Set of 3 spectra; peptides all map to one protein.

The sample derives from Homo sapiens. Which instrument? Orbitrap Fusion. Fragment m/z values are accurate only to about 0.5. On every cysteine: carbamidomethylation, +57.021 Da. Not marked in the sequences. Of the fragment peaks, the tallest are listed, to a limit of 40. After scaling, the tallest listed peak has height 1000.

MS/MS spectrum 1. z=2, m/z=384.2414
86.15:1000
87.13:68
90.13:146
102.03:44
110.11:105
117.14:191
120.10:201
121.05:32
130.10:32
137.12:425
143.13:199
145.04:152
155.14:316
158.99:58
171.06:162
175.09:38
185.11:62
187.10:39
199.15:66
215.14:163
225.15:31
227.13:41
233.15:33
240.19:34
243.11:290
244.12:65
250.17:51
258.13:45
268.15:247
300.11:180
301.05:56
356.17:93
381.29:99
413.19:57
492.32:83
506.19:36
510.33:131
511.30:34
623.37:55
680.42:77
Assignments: 155.14 y(1), 268.15 y(2), 381.29 y(3), 510.33 y(4), 623.37 y(5), 680.42 y(6), 145.04 b(2), 258.13 b(3), 137.12 y(1)-H2O, 250.17 y(2)-H2O, 492.32 y(4)-H2O, 240.19 b(3)-H2O, 117.14 a(2), 86.15 L/I immonium, 511.30 y(4) isotope
Proposed sequence: SGLELLK(+8)
ID confidence: confident

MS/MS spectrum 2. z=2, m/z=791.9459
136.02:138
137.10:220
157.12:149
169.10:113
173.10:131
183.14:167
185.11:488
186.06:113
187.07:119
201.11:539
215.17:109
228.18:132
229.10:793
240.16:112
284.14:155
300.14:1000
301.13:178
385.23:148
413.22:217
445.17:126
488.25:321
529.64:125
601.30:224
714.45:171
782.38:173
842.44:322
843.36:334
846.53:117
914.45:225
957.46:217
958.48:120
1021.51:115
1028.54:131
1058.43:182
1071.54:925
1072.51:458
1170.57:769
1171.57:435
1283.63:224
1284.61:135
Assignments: 185.11 y(1), 284.14 y(2), 488.25 y(4), 601.30 y(5), 714.45 y(6), 842.44 y(7), 957.46 y(8), 1071.54 y(9), 1170.57 y(10), 1283.63 y(11), 229.10 b(2), 300.14 b(3), 413.22 b(4), 201.11 a(2), 385.23 a(4), 958.48 y(8) isotope, 1072.51 y(9) isotope, 1171.57 y(10) isotope, 1284.61 y(11) isotope
Proposed sequence: DLALVNDQLLGFVR(+10)
ID confidence: confident

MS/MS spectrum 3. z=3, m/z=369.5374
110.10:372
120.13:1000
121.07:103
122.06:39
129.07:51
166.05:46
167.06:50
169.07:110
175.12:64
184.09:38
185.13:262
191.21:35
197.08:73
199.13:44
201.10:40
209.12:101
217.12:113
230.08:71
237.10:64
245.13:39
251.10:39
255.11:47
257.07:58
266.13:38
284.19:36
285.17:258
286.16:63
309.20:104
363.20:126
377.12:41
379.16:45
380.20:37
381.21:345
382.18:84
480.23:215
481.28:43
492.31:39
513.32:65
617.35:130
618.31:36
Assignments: 185.13 y(1), 284.19 y(2), 381.21 y(3), 617.35 y(5), 309.20 y(5)^2+, 377.12 b(3), 167.06 y(1)-H2O, 266.13 y(2)-H2O, 363.20 y(3)-H2O, 480.23 y(4) or y(8)^2+, 110.10 H immonium, 120.13 F immonium, 382.18 y(3) isotope, 618.31 y(5) isotope
Proposed sequence: FNDIHVPVR(+10)
ID confidence: confident

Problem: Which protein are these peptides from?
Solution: Sister chromatid cohesion protein PDS5 homolog A (PDS5A, Q29RF7).

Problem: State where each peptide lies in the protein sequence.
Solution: FNDIHVPVR (332-340), DLALVNDQLLGFVR (391-404), SGLELLK (658-664).

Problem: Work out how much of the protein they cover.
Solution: Sequence coverage is 2% (30 of 1337 residues).